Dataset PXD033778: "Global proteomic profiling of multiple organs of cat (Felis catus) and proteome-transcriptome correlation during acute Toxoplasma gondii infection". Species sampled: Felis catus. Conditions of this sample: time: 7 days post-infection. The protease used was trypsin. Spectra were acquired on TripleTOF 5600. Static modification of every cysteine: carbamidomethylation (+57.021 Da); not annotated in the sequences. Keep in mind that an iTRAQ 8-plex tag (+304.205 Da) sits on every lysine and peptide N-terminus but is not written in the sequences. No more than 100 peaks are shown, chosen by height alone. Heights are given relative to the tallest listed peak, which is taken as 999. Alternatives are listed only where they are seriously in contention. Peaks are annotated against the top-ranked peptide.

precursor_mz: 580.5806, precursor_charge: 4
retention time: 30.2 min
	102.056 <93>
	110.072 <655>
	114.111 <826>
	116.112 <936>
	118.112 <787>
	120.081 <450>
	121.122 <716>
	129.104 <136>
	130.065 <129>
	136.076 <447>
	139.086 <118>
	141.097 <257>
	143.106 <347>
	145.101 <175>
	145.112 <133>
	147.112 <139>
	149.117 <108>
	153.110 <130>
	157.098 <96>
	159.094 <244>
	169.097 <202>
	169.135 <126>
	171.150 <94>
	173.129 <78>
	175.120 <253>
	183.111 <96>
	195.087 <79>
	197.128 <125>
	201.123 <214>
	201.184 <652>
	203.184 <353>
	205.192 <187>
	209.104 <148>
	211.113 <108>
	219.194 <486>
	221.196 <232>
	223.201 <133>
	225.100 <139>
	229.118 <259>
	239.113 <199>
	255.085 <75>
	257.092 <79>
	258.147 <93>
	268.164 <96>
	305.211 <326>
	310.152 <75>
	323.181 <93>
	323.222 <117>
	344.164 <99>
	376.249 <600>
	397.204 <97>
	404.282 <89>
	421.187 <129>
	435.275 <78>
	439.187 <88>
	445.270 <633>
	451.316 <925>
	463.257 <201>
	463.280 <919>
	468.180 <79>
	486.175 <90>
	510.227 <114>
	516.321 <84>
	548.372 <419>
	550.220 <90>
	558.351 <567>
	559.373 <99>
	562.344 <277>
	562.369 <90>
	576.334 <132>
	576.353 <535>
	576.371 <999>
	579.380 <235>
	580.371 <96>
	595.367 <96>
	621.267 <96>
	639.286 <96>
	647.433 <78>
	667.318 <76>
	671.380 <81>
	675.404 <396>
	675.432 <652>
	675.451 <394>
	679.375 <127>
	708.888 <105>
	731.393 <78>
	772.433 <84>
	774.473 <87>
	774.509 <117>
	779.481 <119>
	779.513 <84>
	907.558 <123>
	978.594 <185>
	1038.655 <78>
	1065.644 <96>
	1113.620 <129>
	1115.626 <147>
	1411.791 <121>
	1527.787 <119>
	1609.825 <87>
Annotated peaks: imm(E) = 102.056; imm(H) = 110.072; tag reporter = 114.111; tag reporter = 116.112; tag reporter = 118.112; tag reporter = 121.122; cleaved tag = 305.211; THA internal = 310.152; b1 = 376.249; b2-H2O = 445.270; y1 = 451.316; b2 = 463.280; a3 = 548.372; b3-H2O = 558.351; y2-NH3 = 562.344; p-NH3⁴⁺ = 576.334; b3 = 576.371; a4 = 647.433; b10²⁺ = 671.380; b4 = 675.432; y10²⁺ = 708.888; b5 = 774.509; y4 = 779.481; y5 = 907.558; y6 = 978.594; y7 = 1115.626; y11-H2O = 1527.787; b13-H2O = 1609.825
Possible identities: {"ASLVVEAETHAQSLQK": "confident"}
Modifications: only the fixed ones
Theoretical neutral mass: 2318.3055 Da
Error: -5.3 ppm
Matched intensity: 49%
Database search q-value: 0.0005
Measured neutral mass: 2318.293 Da
Order not shown by the fragments: A7-T9, S13-Q15